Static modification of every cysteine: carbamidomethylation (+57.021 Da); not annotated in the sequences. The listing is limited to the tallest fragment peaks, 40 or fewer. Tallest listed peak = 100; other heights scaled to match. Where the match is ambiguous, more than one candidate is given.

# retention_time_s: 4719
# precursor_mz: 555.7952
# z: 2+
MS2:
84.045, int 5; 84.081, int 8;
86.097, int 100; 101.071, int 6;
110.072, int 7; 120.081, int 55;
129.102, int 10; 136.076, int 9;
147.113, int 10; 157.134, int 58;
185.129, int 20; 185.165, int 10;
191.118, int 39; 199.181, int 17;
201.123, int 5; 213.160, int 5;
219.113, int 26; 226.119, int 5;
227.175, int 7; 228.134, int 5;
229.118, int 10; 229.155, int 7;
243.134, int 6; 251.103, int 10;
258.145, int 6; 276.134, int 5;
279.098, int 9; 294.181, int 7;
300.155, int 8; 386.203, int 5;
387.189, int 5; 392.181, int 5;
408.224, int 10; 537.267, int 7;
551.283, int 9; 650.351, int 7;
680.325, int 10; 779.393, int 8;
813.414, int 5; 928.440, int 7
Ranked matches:
1. AFLVEFQEK: high
Error: +0.1 ppm
Protein: Tryptophan--tRNA ligase (trpS, P67592)
Protein positions: 279-287
Measured neutral mass: 1109.576 Da
Stretches of unproven order: A1-F2, F6-E8
Assignments: 147.113 -> y1, 551.283 -> y4, 680.325 -> y5, 779.393 -> y6, 219.113 -> b2, 129.102 -> y1-H2O, 258.145 -> y2-H2O, 386.203 -> y3-H2O, 387.189 -> y3-NH3, 191.118 -> a2, 185.165 -> internal LV-CO, 201.123 -> internal VE-CO, 213.160 -> internal LV, 229.118 -> internal VE, 276.134 -> internal FQ, 84.045 -> imm E-H2O, 84.081 -> imm K-NH3, 86.097 -> imm L/I, 101.071 -> imm Q, 120.081 -> imm F

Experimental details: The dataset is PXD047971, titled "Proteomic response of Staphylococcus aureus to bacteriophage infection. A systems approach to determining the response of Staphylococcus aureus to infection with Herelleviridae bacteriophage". The specimen is from Staphylococcus aureus. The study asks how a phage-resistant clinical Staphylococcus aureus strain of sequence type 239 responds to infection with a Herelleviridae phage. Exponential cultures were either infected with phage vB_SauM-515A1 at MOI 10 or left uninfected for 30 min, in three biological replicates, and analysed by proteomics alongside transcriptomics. The sample: strain: SA191REV (sequence type 239); material: cells; medium: LB. Digestion was done with trypsin. The mass spectrometer used for acquisition was Q Exactive HF.